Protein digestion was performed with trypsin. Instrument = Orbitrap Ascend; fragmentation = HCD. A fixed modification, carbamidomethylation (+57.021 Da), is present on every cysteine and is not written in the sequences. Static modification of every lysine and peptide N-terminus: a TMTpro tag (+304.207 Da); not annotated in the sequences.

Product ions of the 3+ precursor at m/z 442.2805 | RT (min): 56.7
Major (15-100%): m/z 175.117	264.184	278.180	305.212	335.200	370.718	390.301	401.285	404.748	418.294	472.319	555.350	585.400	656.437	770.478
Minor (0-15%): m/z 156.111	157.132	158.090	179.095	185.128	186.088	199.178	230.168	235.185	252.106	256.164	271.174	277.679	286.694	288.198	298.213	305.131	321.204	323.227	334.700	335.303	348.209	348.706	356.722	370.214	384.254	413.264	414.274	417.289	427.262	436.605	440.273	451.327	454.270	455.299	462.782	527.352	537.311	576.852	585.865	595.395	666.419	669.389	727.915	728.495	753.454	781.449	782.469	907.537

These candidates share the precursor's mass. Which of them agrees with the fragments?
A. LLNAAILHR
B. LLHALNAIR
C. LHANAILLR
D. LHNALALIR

LHNALALIR (D). Matching the b and y ions to the spectrum gives 4 for A, 5 for B, 12 for C and 17 for D.

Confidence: 0.99
Peaks accounted for:
* 335.200 = b3^2+
* 418.294 = b1
* 472.319 = y4
* 585.400 = y5
* 370.718 = b4^2+
* 278.180 = b2^2+
* 656.437 = y6
* 770.478 = y7
* 175.117 = y1
* 555.350 = b2
* 390.301 = a1
* 401.285 = y3
* 305.212 = intact tag
* 454.270 = y8^2+
* 158.090 = y1-NH3
* 436.605 = p-NH3^3+
* 271.174 = y2-NH3
* 462.782 = b6^2+
* 288.198 = y2
* 157.132 = internal AL-CO
* 252.106 = internal HN
* 753.454 = y7-NH3
* 427.262 = b5^2+
* 907.537 = y8
* 455.299 = y4-NH3
* 185.128 = internal AL
* 256.164 = internal ALA
* 527.352 = a2
* 384.254 = y3-NH3
* 669.389 = b3